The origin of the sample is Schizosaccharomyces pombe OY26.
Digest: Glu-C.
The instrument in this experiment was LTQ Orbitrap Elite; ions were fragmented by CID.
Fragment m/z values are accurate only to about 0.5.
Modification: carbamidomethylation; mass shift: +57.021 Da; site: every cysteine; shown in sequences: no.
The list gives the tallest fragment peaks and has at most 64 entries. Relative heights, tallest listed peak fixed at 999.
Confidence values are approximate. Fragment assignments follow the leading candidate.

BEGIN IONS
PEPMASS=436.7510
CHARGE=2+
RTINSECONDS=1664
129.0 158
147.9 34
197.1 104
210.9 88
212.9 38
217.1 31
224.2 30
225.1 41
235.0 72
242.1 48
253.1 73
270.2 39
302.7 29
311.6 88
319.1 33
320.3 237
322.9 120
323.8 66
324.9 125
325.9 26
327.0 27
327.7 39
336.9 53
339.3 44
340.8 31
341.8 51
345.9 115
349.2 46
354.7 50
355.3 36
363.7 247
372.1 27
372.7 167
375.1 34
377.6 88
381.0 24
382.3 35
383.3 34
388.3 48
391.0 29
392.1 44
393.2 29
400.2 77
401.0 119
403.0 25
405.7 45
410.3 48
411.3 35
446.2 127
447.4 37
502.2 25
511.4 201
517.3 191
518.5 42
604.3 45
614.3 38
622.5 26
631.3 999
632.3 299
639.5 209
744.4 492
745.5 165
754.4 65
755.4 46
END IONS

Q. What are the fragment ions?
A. 147.9 [y1]; 375.1 [y3]; 446.2 [y4]; 517.3 [y5]; 631.3 [y6]; 744.4 [y7]; 372.7 [y7 2+]; 242.1 [b2]; 614.3 [y6-NH3]; 224.2 [b2-H2O]; 225.1 [b2-NH3]; 339.3 [b3-NH3]; 410.3 [b4-NH3]; 363.7 [y7-H2O 2+ or b7 2+]; 447.4 [y4 13C]; 632.3 [y6 13C]; 745.5 [y7 13C]

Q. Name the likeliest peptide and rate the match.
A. KINAARAE
Confidence: 0.99

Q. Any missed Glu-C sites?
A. Zero missed sites.